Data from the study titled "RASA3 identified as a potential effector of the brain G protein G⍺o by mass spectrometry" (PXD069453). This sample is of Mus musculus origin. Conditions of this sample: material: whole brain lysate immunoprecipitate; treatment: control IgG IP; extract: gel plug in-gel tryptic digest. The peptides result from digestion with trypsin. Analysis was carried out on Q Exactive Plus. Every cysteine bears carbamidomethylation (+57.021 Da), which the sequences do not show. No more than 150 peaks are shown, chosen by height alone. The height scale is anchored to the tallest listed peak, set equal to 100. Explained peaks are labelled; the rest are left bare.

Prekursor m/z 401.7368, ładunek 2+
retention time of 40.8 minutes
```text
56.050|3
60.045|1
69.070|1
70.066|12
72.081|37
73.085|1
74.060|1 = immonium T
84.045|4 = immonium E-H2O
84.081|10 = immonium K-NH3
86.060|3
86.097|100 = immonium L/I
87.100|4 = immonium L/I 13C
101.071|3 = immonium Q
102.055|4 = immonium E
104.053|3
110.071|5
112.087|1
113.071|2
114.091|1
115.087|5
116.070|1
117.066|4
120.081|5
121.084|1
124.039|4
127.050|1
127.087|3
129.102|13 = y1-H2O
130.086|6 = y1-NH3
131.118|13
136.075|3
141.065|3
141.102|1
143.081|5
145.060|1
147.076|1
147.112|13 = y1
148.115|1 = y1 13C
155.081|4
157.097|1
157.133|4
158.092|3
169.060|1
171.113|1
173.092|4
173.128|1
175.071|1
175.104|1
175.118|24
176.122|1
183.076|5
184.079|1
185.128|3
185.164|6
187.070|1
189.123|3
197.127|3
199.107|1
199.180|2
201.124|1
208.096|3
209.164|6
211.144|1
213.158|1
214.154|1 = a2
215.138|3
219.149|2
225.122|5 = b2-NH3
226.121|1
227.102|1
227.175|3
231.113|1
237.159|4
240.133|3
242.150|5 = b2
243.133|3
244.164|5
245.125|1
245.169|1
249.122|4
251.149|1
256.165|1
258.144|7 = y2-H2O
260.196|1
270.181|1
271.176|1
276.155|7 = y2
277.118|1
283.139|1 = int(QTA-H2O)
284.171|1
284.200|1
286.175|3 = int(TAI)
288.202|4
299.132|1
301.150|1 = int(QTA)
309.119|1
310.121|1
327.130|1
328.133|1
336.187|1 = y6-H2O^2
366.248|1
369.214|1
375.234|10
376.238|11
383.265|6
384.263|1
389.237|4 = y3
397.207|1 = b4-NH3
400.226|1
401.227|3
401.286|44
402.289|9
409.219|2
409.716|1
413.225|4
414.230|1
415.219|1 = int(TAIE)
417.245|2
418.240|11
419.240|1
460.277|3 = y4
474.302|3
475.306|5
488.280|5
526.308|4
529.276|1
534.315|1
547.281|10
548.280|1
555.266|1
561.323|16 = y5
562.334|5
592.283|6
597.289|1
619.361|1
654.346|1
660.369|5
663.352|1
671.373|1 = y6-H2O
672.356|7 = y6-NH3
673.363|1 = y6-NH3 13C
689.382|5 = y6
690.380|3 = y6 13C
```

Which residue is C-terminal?
Lysine (K)

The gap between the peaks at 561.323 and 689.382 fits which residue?
Measured gap 128.059 versus residue mass 128.059: a match to glutamine (Q).

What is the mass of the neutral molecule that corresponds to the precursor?
Applying (m/z − 1.00728) × 2 yields 801.459 Da.

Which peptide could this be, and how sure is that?
1) LQTAIEK (98%)

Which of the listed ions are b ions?
b2.

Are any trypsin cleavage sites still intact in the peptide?
The peptide contains none.

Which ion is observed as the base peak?
The ion observed at m/z 86.097 is immonium L/I. It represents the immonium ion of leucine or isoleucine.

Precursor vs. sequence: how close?
The expected m/z is 401.7371, making the error -0.7 ppm.